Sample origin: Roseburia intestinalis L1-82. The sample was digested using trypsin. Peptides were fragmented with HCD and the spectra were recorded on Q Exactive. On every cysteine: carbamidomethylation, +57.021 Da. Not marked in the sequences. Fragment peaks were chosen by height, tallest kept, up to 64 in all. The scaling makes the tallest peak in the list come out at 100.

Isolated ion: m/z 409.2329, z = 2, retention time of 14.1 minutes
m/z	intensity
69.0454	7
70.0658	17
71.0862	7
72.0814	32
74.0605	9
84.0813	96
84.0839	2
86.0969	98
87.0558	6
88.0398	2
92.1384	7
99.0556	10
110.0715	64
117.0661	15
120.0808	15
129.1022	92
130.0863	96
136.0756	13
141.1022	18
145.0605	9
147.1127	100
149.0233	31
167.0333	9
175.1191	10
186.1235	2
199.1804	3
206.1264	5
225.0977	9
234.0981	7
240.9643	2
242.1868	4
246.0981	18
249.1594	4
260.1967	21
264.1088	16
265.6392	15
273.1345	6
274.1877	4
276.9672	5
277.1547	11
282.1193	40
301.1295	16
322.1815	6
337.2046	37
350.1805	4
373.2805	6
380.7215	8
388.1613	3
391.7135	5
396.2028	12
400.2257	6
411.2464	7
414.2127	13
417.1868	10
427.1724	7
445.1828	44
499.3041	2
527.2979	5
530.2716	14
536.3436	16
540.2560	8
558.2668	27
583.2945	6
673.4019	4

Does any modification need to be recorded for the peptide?
No modification to report.

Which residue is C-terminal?
Lysine (K)

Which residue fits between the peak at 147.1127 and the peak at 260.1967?
Here the gap is 113.0840, a match for leucine or isoleucine (L/I) with its residue mass of 113.0841.

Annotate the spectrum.
y1 at 147.1127, y2 at 260.1967, y3 at 373.2805, y4 at 536.3436, y5 at 673.4019, y5++ at 337.2046, y6++ at 380.7215, b2 at 145.0605, b3 at 282.1193, b4 at 445.1828, b5 at 558.2668, y1-H2O at 129.1022, y1-NH3 at 130.0863, y2-H2O at 242.1868, b3-H2O at 264.1088, b4-H2O at 427.1724, b5-H2O at 540.2560, a2 at 117.0661, a4 at 417.1868, a5 at 530.2716, precursor-H2O++ at 400.2257, int. SH at 225.0977, int. YL-CO at 249.1594, int. HY-CO at 273.1345, int. YL at 277.1547, int. HY at 301.1295, int. SHY at 388.1613, int. HYL at 414.2127, int. HYLI at 527.2979, immonium K-NH3 at 84.0813, immonium L/I at 86.0969, immonium H at 110.0715, immonium Y at 136.0756

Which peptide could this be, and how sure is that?
GSHYLIK
Confidence: confident, 99%
Alternative assignments: none found

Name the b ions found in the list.
b2, b3, b4 and b5.

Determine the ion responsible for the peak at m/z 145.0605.
m/z: 145.0605 | Ion: b2 | Description: the first 2 residues (GS), charge 1+